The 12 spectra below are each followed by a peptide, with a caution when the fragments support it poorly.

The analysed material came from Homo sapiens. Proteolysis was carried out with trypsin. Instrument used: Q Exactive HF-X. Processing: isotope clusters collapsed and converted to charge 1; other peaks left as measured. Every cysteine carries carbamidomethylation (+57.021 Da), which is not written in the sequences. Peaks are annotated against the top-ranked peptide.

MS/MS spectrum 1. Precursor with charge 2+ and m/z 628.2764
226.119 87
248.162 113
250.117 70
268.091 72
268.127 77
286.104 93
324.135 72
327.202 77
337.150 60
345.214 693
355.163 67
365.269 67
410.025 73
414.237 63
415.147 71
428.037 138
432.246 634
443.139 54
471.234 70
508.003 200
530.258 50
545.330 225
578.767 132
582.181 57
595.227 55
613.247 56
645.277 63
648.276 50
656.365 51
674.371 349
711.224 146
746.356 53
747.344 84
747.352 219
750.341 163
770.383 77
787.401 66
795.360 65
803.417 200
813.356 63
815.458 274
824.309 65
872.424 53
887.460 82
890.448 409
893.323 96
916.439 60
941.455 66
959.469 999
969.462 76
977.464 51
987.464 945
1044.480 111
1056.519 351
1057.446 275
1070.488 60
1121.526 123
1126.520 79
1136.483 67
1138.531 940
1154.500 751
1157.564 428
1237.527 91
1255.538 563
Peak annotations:
959.469  y9-H3PO4+
1154.500  y10+
345.214  y3+
432.246  y4+
890.448  y8+
1056.519  y10-H3PO4+
674.371  y6+
1057.446  y9+
545.330  y5+
803.417  y7+
711.224  b6+
248.162  y2+
893.323  b8-H2O+
327.202  y3-H2O+
268.127  b3-H3PO4+
1136.483  y10-H2O+
355.163  b4-H3PO4+
824.309  b7+
813.356  b8-H3PO4+
414.237  y4-H2O+
582.181  b5+
613.247  b6-H3PO4+
656.365  y6-H2O+
Proposed sequence: TPS(+79.97)SEEISPTK [90%] or TPSS(+79.97)EEISPTK [5%]

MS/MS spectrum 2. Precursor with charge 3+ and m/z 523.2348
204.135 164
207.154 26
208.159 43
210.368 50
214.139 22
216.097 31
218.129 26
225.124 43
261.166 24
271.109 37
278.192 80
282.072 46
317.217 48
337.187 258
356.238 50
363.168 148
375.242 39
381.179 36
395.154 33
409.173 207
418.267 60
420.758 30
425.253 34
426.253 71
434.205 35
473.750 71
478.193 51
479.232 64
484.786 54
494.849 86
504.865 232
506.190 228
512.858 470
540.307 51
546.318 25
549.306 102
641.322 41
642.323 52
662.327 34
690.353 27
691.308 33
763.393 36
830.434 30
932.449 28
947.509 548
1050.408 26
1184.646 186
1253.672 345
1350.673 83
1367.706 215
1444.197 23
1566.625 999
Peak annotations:
204.135  y2+
418.267  y4+
642.323  y12-H3PO4++
317.217  y3+
691.308  y12++
830.434  y8-H3PO4+
546.318  y5+
Proposed sequence: WTSQHSNT(+79.97)QTLGK [50%] or WTSQHS(+79.97)NTQTLGK [30%] or WTS(+79.97)QHSNTQTLGK [10%]

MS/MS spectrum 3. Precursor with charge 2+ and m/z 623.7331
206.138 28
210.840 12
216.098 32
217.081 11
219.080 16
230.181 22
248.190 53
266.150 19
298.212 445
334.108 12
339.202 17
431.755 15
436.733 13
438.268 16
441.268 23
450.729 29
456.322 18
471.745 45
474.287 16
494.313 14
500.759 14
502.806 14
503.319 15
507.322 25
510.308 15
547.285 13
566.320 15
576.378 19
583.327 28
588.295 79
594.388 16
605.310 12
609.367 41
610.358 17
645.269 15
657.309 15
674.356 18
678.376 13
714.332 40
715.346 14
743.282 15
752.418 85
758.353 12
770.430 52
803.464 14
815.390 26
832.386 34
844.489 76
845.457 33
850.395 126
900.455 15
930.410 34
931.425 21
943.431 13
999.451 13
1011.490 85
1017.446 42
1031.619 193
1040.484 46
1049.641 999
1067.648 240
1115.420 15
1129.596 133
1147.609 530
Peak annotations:
588.295  y5+
1017.446  y10-H3PO4+
714.332  y7-H3PO4+
930.410  y9-H3PO4+
815.390  y8-H3PO4+
219.080  b2+
1115.420  y10+
657.309  y6-H3PO4+
334.108  b3+
Proposed sequence: MSDTGS(+79.97)PGMQR [80%] or MSDT(+79.97)GSPGMQR [10%]

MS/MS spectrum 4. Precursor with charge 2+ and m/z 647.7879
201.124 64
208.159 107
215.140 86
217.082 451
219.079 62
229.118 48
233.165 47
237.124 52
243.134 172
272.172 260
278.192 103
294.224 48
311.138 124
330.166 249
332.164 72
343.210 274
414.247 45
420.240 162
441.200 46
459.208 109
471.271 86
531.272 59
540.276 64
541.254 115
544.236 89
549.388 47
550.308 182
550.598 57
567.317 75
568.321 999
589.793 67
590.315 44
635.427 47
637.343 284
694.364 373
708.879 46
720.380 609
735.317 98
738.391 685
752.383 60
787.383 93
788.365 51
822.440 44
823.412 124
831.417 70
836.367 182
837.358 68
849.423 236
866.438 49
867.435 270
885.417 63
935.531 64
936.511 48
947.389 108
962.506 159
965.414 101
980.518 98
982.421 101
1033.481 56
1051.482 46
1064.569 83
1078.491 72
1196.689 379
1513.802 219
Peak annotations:
568.321  y6+
738.391  y8-H3PO4+
217.082  b2+
637.343  y7-H3PO4+
343.210  y3+
867.435  y9-H3PO4+
272.172  y2+
330.166  b3+
836.367  y8+
243.134  LE internal
459.208  b4+
965.414  y9+
980.518  y10-H3PO4+
735.317  y7+
471.271  y5+
215.140  LE-CO internal
1078.491  y10+
201.124  DL-CO internal
229.118  DL internal
441.200  b4-H2O+
414.247  y4+
Proposed sequence: TDLETS(+79.97)PGAAPR [99%]

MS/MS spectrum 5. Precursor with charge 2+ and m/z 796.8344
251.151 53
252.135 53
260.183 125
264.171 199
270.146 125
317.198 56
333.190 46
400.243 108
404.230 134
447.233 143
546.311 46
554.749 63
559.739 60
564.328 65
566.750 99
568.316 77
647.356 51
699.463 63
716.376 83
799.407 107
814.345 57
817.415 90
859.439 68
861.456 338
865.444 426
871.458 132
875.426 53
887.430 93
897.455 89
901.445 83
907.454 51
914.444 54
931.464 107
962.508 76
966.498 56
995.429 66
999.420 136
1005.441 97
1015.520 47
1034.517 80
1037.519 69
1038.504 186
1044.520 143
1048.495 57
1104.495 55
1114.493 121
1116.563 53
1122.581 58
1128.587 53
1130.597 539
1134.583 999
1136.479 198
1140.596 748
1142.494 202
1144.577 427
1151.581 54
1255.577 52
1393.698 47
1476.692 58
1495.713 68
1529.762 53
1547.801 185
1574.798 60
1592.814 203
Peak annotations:
447.233  y4+
270.146  b3-H2O+
931.464  y9-H3PO4+
817.415  y8-H3PO4+
716.376  y7-H3PO4+
814.345  y7+
647.356  y6+
333.190  y3+
Proposed sequence: LSSEM(+15.99)NTS(+79.97)TVNSAR [80%] or LSSEM(+15.99)NTST(+79.97)VNSAR [5%]

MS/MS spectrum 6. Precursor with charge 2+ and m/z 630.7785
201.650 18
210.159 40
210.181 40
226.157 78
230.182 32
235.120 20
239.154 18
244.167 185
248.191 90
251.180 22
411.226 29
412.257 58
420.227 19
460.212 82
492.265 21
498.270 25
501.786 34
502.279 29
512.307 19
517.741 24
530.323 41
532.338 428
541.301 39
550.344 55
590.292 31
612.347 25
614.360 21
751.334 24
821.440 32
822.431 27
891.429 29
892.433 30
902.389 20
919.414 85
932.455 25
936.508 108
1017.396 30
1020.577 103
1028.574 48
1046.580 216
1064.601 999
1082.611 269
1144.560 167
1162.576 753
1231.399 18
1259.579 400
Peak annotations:
244.167  y2+
919.414  b8-H3PO4+
460.212  b8-H3PO4++
226.157  y2-H2O+
412.257  y4+
1017.396  b8+
751.334  b6-H3PO4+
Proposed sequence: RS(+79.97)RSTT(+79.97)PAPK [20%] or RS(+79.97)RS(+79.97)TTPAPK [15%] or RSRS(+79.97)TT(+79.97)PAPK [10%] or RSRST(+79.97)T(+79.97)PAPK [5%]

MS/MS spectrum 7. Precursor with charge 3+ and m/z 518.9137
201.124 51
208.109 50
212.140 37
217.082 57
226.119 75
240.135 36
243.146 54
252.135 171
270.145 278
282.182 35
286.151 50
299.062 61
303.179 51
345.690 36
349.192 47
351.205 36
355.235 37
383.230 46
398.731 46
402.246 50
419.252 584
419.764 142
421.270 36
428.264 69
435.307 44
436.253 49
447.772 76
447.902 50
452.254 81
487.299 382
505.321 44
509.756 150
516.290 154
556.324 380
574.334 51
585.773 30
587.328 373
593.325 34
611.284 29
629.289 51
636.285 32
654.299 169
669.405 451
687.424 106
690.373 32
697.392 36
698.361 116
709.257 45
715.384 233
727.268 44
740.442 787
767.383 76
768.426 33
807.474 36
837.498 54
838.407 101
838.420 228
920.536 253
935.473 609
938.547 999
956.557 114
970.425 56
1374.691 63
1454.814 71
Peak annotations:
587.328  y5+
715.384  y6+
516.290  y4+
698.361  y6-NH3+
226.119  b2-NH3+
243.146  b2+
629.289  b6-H3PO4+
303.179  y2+
402.246  y3+
286.151  y2-NH3+
709.257  b6-H2O+
727.268  b6+
Proposed sequence: NKSTES(+79.97)LQANVQR [35%] or NKST(+79.97)ESLQANVQR [30%] or NKS(+79.97)TESLQANVQR [25%]

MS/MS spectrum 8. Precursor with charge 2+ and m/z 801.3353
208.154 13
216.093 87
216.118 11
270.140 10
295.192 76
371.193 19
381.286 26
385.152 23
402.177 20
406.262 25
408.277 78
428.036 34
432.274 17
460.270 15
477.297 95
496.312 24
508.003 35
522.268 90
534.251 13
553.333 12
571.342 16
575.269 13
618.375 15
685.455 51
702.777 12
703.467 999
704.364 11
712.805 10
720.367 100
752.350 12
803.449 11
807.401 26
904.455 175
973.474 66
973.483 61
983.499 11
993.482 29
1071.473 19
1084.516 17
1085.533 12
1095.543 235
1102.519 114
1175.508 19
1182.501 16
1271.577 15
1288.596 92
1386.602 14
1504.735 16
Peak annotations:
904.455  y8+
1102.519  y10-H3PO4+
720.367  y6+
1288.596  y11-H3PO4+
522.268  y4+
973.474  y9-H3PO4+
807.401  y7+
385.152  b3-NH3+
402.177  b3+
752.350  precursor-H3PO4++
Proposed sequence: SQWES(+79.97)PSPTPSYR [99%]

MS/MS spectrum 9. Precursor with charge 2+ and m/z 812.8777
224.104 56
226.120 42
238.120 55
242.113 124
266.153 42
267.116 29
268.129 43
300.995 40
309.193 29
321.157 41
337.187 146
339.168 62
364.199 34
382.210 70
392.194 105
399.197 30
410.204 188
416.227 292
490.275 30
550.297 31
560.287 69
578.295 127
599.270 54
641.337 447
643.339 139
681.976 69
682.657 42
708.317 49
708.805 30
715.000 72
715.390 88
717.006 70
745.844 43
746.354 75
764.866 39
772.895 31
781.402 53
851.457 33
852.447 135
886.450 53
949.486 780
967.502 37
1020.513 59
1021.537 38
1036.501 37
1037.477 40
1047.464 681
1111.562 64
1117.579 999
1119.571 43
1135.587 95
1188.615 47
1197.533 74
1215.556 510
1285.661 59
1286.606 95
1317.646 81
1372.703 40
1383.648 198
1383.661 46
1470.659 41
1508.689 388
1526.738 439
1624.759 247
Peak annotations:
1117.579  y12-H3PO4+
949.486  y10-H3PO4+
1047.464  y10+
1215.556  y12+
641.337  y6+
416.227  y4+
1624.759  precursor+
1383.648  y14+
410.204  b5+
337.187  PAPA internal
643.339  y14-H3PO4++
578.295  b7+
242.113  b3+
392.194  b5-H2O+
1197.533  y12-H2O+
382.210  a5+
560.287  b7-H2O+
1111.562  b13-H3PO4+
339.168  b4+
1285.661  y14-H3PO4+
224.104  b3-H2O+
599.270  y12-H2O++
886.450  b11-H3PO4+
781.402  y8-H3PO4+
1188.615  y13-H3PO4+
226.120  PQ internal
266.153  PAP internal
321.157  b4-H2O+
1372.703  y15-H3PO4+
550.297  a7+
399.197  y4-NH3+
Proposed sequence: GPSPAPAPAAS(+79.97)PQPGSR [99%]

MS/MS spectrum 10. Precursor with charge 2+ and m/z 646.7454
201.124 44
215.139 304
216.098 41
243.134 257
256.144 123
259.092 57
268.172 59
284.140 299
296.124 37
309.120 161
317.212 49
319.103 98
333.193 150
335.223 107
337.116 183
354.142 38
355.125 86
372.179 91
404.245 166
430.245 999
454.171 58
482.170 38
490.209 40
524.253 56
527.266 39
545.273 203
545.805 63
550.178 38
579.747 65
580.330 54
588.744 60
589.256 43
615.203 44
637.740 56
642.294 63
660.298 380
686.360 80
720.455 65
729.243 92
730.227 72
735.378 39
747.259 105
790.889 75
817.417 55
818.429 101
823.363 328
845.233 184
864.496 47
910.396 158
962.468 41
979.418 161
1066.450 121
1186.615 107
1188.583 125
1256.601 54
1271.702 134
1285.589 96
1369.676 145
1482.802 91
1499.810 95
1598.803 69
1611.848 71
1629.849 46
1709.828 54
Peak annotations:
430.245  y3+
660.298  y5+
823.363  y6+
545.273  y4+
845.233  b7-H2O+
979.418  y8-H3PO4+
910.396  y7+
333.193  y2+
1066.450  y9-H3PO4+
642.294  y5-H2O+
637.740  precursor-H2O++
216.098  b2+
490.209  y8-H3PO4++
527.266  y4-H2O+
Proposed sequence: QSS(+79.97)SYDDPWK [95%]

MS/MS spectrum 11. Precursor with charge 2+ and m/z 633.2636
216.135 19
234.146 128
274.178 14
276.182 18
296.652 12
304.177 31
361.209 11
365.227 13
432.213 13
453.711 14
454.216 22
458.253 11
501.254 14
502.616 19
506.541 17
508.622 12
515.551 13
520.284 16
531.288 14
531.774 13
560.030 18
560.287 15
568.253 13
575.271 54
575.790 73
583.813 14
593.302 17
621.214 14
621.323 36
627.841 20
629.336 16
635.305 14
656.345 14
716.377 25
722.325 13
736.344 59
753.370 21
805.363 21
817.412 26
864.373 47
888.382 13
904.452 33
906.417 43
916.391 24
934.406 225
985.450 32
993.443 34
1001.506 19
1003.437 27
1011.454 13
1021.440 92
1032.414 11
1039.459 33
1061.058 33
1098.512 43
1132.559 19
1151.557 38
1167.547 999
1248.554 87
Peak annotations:
934.406  b8-H3PO4+
234.146  y2+
1021.440  b9-H3PO4+
736.344  b6+
864.373  y8-H3PO4+
621.323  b5+
304.177  b2+
805.363  b7-H3PO4+
216.135  y2-H2O+
276.182  a2+
432.213  y4-H3PO4+
1011.454  y9-H3PO4+
458.253  b4+
Proposed sequence: RFPGYDS(+79.97)ESK [98%]

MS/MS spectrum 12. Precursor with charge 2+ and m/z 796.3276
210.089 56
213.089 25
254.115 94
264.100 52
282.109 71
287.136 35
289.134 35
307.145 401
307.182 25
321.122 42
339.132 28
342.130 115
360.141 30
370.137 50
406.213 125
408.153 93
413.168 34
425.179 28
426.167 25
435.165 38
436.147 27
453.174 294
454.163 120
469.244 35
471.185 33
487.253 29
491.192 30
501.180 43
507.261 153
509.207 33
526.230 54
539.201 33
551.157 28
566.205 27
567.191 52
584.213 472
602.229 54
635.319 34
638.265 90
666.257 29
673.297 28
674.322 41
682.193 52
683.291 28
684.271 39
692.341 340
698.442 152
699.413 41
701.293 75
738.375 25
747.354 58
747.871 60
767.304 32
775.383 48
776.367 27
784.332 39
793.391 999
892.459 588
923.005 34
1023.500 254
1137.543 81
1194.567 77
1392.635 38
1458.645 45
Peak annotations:
793.391  y7+
892.459  y8+
307.145  y2+
692.341  y6+
1023.500  y9+
507.261  y4+
406.213  y3+
1137.543  y10+
1194.567  y11+
701.293  b7-H3PO4+
602.229  b6-H3PO4+
682.193  b6-H2O+
775.383  y7-H2O+
289.134  y2-H2O+
287.136  TGQ internal
635.319  y5+
471.185  b5-H3PO4+
551.157  b5-H2O+
776.367  y7-NH3+
Proposed sequence: ES(+79.97)TGNMVTGQTVCK [60%] or EST(+79.97)GNMVTGQTVCK [35%]